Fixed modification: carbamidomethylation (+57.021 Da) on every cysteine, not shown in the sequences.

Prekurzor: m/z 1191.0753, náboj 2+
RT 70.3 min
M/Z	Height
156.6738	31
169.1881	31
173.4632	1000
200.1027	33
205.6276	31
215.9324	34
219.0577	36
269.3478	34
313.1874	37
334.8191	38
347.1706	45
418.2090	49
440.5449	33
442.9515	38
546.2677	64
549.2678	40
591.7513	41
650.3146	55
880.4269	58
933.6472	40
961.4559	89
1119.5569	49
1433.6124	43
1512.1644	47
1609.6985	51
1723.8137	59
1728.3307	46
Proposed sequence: AQFAQILYNAEGNPDVTWTDK - 0.90
PTMs: none
Elemental formula: C107H157N27O35
Calculated mass: 2380.1335 Da
Mass error: +1.1 ppm
Intensity explained: 20%
Bond coverage: 8 of 20
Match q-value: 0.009
Order not fixed by the main ion series: A1-Q2, Y8-N13, P14-V16, W18-K21
Peaks accounted for: 200.1027 -> b2, 347.1706 -> b3, 418.2090 -> b4, 546.2677 -> b5, 549.2678 -> y4, 650.3146 -> y5, 961.4559 -> y8, 1609.6985 -> y14

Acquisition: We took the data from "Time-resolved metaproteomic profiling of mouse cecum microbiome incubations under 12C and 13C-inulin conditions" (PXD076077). Mouse cecal microbial communities were incubated anaerobically in diluted medium with inulin, either unlabeled or uniformly 13C-labeled, to trace substrate assimilation into proteins by proteomic stable isotope probing. Samples were taken over a 24-hour time course (0–24 h) with biological replicates and analysed by label-free metaproteomics. Protease: trypsin. Instrument: Orbitrap Fusion; fragmentation: HCD.